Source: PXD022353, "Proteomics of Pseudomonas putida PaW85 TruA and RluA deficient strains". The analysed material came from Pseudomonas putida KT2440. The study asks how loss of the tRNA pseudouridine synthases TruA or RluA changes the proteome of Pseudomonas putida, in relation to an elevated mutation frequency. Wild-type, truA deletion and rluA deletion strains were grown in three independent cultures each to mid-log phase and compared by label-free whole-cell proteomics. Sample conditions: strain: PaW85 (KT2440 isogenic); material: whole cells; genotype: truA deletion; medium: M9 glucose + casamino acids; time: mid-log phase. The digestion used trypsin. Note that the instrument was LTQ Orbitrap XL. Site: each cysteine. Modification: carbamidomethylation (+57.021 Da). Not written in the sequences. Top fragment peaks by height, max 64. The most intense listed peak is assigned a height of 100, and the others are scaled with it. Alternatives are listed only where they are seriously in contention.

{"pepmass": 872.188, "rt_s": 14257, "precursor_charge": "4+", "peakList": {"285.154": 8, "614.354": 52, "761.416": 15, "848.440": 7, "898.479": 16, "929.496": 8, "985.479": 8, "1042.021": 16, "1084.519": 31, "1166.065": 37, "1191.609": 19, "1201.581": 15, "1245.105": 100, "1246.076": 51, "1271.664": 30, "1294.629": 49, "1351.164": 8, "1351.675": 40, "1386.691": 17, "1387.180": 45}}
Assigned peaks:
614.354 → y5
761.416 → y6
1271.664 → y10
1084.519 → y18^2
1166.065 → y19^2
1201.581 → y20^2
1245.105 → y21^2
1351.164 → y23^2
1386.691 → y24^2
898.479 → b9
1294.629 → b24^2
285.154 → int ANV
Best candidate: LMNAANVAIVSAYNDMLSAHQPYLHFPEQIK, 90%
Explained intensity: 66%; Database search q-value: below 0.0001; Protein match: Phosphogluconate dehydratase (edd, Q88P43); Residues: 62-92; Taxon: Pseudomonas putida; Precursor neutral mass: 3484.723 Da; Order taken from the database: L1-V7, N14-Q21, P22-L24, P27-K31